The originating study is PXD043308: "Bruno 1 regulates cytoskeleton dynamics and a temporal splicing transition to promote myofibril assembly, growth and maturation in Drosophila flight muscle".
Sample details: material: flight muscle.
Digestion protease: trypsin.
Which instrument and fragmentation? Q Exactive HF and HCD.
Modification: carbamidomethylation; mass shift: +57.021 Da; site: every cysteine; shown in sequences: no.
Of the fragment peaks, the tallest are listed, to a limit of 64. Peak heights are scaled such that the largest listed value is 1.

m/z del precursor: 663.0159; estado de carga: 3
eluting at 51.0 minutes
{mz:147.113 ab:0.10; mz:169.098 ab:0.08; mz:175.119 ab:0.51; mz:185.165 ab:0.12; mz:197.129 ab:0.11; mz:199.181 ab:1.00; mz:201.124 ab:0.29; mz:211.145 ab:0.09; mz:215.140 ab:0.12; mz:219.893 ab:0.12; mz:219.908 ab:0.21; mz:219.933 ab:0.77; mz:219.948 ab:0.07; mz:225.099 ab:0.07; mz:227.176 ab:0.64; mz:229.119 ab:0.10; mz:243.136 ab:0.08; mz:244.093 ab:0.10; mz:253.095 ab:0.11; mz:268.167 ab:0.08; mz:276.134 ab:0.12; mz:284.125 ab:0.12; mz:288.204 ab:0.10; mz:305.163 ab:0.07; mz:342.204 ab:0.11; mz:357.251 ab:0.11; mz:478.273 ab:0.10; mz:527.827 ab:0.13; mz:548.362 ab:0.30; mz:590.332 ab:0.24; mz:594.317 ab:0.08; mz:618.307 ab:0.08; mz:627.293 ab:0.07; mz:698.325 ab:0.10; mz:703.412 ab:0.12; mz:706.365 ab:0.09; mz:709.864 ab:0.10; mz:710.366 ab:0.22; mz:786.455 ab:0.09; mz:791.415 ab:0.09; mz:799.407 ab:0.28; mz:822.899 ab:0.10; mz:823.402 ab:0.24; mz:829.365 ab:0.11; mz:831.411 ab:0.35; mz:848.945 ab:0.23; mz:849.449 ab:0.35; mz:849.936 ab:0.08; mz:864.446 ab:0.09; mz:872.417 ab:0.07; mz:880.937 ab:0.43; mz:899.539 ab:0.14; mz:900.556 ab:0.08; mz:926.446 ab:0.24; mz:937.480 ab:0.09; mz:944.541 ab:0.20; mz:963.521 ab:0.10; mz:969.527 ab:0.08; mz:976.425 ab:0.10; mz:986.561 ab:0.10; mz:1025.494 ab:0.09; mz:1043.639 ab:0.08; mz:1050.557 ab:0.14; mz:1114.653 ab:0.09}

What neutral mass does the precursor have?
1986.026 Da, which is the difference m/z − 1.00728 multiplied by 3.

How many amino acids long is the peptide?
Number of residues: 18.

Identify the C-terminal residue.
R = arginine.

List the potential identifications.
ILVNESGSHSLM(ox)ITNVTR
How sure: almost certain

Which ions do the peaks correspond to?
175.119 (y1); 590.332 (y5); 703.412 (y6); 963.521 (y8); 1050.557 (y9); 594.317 (y10 2+); 709.864 (y13 2+); 831.411 (y15 2+); 880.937 (y16 2+); 227.176 (b2); 937.480 (b9); 786.455 (y7-CH4SO); 899.539 (y8-CH4SO); 986.561 (y9-CH4SO); 799.407 (y15-CH4SO 2+); 822.899 (y15-NH3 2+); 872.417 (y16-NH3 2+); 199.181 (a2)

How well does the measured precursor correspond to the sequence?
Calculated m/z: 663.0141; error: +2.7 ppm.